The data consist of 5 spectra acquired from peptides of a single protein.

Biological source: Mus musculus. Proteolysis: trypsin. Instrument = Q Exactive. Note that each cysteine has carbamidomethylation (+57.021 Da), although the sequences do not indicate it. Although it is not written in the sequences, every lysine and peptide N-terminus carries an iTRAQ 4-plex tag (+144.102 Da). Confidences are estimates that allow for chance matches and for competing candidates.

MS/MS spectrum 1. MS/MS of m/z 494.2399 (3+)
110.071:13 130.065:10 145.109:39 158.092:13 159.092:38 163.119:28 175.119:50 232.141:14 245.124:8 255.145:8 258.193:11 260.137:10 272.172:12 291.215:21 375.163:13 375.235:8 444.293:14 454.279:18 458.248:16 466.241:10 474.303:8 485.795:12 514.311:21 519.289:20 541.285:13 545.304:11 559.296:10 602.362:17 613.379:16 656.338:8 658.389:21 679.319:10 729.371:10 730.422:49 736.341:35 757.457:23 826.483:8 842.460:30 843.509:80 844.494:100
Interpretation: AQNTWGCGSSLR (prob. 0.99)
Fragment annotation: 145.109: cleaved tag; 158.092: y1-NH3; 159.092: immonium W; 175.119: y1; 375.235: y3; 458.248: b3; 519.289: y5; 541.285: b4-H2O; 559.296: b4; 679.319: y6; 736.341: y7

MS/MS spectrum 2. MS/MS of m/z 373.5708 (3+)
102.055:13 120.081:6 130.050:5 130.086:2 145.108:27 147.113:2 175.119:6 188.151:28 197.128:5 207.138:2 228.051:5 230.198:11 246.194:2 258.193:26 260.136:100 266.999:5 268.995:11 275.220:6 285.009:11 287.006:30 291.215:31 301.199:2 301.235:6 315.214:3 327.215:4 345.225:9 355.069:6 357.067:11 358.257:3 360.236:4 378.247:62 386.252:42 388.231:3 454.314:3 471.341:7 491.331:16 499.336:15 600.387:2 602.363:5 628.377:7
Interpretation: LQLELSK (prob. 0.99)
Fragment annotation: 102.055: immonium E; 145.108: cleaved tag; 230.198: a1; 258.193: b1; 291.215: y1; 358.257: a2; 360.236: y2-H2O; 378.247: y2; 386.252: b2; 471.341: a3; 491.331: y3; 499.336: b3; 600.387: a4; 602.363: y4-H2O; 628.377: b4

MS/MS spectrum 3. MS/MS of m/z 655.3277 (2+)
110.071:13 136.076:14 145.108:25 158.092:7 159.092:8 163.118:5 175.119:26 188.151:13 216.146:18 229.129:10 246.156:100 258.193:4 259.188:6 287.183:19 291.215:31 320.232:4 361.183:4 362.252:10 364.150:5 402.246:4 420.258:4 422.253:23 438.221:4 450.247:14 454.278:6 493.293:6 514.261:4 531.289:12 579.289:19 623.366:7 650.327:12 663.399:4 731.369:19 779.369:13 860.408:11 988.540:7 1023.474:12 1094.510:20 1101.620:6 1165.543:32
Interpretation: AAYEAELGDAR (prob. 0.99)
Fragment annotation: 136.076: immonium Y; 145.108: cleaved tag; 158.092: y1-NH3; 175.119: y1; 188.151: a1; 216.146: b1; 229.129: y2-NH3; 246.156: y2; 259.188: a2; 287.183: b2; 361.183: y3; 364.150: internal AYE; 422.253: a3; 450.247: b3; 514.261: y5-NH3; 531.289: y5; 579.289: b4; 650.327: b5; 731.369: y7; 779.369: b6; 860.408: y8; 1023.474: y9; 1094.510: y10

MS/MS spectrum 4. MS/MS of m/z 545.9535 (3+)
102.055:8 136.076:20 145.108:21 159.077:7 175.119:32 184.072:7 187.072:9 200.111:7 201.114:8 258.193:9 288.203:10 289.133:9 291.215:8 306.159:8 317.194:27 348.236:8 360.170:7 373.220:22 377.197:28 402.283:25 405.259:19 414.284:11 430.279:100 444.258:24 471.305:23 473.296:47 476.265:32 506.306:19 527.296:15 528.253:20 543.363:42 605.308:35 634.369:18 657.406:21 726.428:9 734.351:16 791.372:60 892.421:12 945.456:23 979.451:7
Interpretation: TALINSTGEEVAMR (prob. 0.99)
Fragment annotation: 102.055: immonium E; 145.108: cleaved tag; 159.077: internal TG; 175.119: y1; 187.072: internal GE; 289.133: y2-NH3; 306.159: y2; 317.194: b2; 360.170: y3-NH3; 377.197: y3; 402.283: a3; 430.279: b3; 476.265: y4; 543.363: b4; 605.308: y5; 657.406: b5; 726.428: b6-H2O; 734.351: y6; 791.372: y7; 892.421: y8; 979.451: y9

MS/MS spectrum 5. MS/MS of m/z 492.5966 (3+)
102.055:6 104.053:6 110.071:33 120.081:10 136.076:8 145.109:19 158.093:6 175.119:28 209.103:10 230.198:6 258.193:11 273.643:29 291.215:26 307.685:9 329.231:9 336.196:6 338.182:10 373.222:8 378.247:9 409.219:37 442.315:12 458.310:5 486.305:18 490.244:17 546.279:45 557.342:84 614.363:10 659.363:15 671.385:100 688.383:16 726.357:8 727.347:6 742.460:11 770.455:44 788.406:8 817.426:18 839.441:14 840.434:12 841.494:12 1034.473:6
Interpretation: LALDMEIHAYR (prob. 0.99)
Fragment annotation: 102.055: immonium E; 104.053: immonium M; 110.071: immonium H; 136.076: immonium Y; 145.109: cleaved tag; 158.093: y1-NH3; 175.119: y1; 209.103: internal HA; 230.198: a1; 258.193: b1; 273.643: y4^2+; 329.231: b2; 338.182: y2; 409.219: y3; 442.315: b3; 546.279: y4; 557.342: b4; 659.363: y5; 688.383: b5; 788.406: y6; 817.426: b6; 1034.473: y8

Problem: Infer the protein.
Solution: Prelamin-A/C (Lmna, P48678).

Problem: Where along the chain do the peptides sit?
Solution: AAYEAELGDAR (79-89), LQLELSK (102-108), LALDMEIHAYR (367-377), AQNTWGCGSSLR (516-527), TALINSTGEEVAMR (528-541).

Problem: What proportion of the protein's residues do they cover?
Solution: A total of 55 of 665 residues (8%).